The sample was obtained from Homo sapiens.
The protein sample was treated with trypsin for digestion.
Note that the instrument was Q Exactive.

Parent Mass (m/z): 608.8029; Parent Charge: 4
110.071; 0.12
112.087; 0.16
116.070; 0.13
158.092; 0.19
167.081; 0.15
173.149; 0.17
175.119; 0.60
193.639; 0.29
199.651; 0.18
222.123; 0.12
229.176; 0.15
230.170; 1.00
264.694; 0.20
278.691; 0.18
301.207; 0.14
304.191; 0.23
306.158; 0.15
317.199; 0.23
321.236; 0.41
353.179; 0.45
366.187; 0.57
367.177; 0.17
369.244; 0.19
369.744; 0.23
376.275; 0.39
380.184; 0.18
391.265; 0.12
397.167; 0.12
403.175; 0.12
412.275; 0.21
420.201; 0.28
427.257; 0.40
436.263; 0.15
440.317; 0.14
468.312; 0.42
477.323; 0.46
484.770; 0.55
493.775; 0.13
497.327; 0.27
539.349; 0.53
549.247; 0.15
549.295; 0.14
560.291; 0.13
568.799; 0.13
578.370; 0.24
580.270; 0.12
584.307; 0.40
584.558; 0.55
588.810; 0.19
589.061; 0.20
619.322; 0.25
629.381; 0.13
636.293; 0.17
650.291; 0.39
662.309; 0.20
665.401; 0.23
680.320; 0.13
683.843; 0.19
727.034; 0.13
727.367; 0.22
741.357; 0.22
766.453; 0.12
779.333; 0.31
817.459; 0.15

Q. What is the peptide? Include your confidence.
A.
- [+229.1629]-RVALS[+79.9663]DDETK[+229.1629]ETENMR, confident, 99%

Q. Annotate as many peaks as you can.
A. 112.09 is imm R-NH3, 158.09 is y1-NH3, 175.12 is y1, 193.64 is b1^2, 230.17 is whole tag, 278.69 is b3^2, 306.16 is y2, 369.74 is b5-H3PO4^2, 403.18 is y3-NH3, 420.20 is y3, 427.26 is b6-H3PO4^2, 468.31 is b2-NH3, 484.77 is b7-H3PO4^2, 539.35 is b3-NH3, 549.25 is y4, 549.30 is b8-H3PO4^2, 560.29 is y7-NH3^2, 568.80 is y7^2, 584.31 is prec-H3PO4^4, 584.56 is prec-H3PO4^4 M+1, 619.32 is y8^2, 650.29 is y5, 683.84 is y9^2, 741.36 is y10^2, 779.33 is y6

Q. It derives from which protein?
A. DNA polymerase delta subunit 3 (POLD3, Q15054), residues 303 to 318.